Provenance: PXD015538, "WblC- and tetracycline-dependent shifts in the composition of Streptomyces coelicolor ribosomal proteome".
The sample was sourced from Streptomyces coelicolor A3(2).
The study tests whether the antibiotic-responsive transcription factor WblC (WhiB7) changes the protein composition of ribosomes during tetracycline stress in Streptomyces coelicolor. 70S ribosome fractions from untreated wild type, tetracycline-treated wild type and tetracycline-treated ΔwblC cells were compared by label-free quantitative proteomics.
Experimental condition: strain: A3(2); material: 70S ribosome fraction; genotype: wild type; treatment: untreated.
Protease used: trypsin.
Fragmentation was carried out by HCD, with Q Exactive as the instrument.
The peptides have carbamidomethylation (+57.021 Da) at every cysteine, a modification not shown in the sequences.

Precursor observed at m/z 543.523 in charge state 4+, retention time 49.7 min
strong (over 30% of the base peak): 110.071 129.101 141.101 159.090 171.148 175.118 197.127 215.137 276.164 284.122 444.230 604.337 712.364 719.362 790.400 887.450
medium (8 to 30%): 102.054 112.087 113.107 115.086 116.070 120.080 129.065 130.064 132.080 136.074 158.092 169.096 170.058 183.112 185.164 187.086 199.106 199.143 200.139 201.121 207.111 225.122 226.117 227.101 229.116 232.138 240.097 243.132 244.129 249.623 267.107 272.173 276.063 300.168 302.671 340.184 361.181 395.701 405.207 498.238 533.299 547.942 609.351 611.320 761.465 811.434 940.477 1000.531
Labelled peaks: [(887.450, "y8"), (604.337, "y5"), (444.230, "y8 2+"), (276.164, "y2"), (159.090, "imm W"), (284.122, "internal PAD"), (790.400, "y7"), (175.118, "y1"), (719.362, "y6"), (102.054, "imm E"), (405.207, "y3"), (272.173, "a2"), (300.168, "b2"), (533.299, "y4"), (1000.531, "y9"), (340.184, "internal PEL"), (158.092, "y1-NH3"), (395.701, "y7 2+"), (302.671, "y5 2+"), (112.087, "imm R-NH3")]
Best hit: LWKDCPELELPADAKETR
Posterior probability: 99%
PTMs: only the fixed ones | Elemental formula: C95H151N25O31S | Calculated monoisotopic mass: 2170.0729 Da | Intensity explained: 40% | Bonds covered: 10 of 17 | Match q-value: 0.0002 | Protein: Ribosomal silencing factor RsfS (rsfS, Q9RDK9) | Protein positions: 108-125 | Protein's organism: Streptomyces coelicolor | Order not fixed by the main ion series: L1-W2, K3-E9